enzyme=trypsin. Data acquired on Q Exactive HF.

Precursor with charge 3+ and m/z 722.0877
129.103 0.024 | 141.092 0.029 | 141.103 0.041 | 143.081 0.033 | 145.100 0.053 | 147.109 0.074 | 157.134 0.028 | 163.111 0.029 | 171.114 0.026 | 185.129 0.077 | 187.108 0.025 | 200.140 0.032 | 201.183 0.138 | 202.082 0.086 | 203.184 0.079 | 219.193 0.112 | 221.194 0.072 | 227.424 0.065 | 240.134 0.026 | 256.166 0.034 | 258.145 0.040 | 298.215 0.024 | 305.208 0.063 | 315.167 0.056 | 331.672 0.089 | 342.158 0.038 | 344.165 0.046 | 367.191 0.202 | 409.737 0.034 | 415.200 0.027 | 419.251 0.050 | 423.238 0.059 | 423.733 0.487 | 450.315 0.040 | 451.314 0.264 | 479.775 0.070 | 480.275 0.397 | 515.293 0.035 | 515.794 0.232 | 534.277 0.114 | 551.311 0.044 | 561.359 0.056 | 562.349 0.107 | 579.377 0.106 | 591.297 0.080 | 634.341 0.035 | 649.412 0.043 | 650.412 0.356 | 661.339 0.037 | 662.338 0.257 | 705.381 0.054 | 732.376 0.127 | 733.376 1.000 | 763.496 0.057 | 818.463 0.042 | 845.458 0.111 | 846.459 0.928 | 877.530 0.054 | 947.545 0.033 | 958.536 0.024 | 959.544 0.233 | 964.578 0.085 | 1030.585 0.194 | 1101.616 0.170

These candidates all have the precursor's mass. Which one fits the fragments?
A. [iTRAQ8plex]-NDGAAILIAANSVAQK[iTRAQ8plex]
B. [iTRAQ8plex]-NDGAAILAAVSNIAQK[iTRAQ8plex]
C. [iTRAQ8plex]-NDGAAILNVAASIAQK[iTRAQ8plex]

B; [iTRAQ8plex]-NDGAAILAAVSNIAQK[iTRAQ8plex].

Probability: 99%
Ion assignments:
733.376: b5
846.459: b6
650.412: y3
451.314: y1
662.338: b4
959.544: b7
1030.585: b8
1101.616: b9
534.277: b2
562.349: y2-NH3
579.377: y2
202.082: internal SN
964.578: y6
591.297: b3
185.129: internal AI
763.496: y4
315.167: internal SNI
705.381: a5
877.530: y5
419.251: b1
818.463: a6
258.145: internal AVS
634.341: a4
256.166: internal AAI
947.545: y6-NH3
143.081: internal AA
157.134: internal AI-CO
240.134: internal AVS-H2O
171.114: internal AV
187.108: internal VS